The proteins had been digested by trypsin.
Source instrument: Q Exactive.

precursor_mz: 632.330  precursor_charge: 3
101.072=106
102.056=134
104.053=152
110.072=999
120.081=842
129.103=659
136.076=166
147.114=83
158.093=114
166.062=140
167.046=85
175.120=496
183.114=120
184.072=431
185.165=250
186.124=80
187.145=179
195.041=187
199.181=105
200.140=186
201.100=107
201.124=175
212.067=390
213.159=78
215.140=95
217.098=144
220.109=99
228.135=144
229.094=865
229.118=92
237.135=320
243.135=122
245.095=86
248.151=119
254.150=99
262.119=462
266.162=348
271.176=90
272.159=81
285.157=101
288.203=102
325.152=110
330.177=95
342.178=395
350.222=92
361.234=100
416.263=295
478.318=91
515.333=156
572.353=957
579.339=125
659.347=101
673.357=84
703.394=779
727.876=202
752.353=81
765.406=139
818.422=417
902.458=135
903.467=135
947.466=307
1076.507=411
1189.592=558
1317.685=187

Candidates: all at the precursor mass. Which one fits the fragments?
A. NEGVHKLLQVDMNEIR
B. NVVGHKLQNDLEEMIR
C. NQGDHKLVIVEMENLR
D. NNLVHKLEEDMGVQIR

NNLVHKLEEDMGVQIR (D).

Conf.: high
Interpreted peaks: 101.072 [imm. Q] | 102.056 [imm. E] | 104.053 [imm. M] | 110.072 [imm. H] | 158.093 [y(1)-17] | 175.120 [y(1)] | 185.165 [internal LV-28] | 200.140 [internal NL-28] | 201.100 [a(2)] | 212.067 [b(2)-17] | 213.159 [internal LV] | 215.140 [internal LE-28] | 228.135 [internal NL] | 229.094 [b(2)] | 237.135 [internal VH] | 243.135 [internal LE] | 266.162 [internal HK] | 271.176 [y(2)-17] | 285.157 [internal GVQ] | 288.203 [y(2)] | 325.152 [b(3)-17] | 342.178 [b(3)] | 350.222 [internal LVH] | 416.263 [y(3)] | 478.318 [internal LVHK] | 515.333 [y(4)] | 572.353 [y(5)] | 659.347 [y(11)^2] | 703.394 [y(6)] | 727.876 [y(12)^2] | 818.422 [y(7)] | 947.466 [y(8)] | 1076.507 [y(9)] | 1189.592 [y(10)] | 1317.685 [y(11)]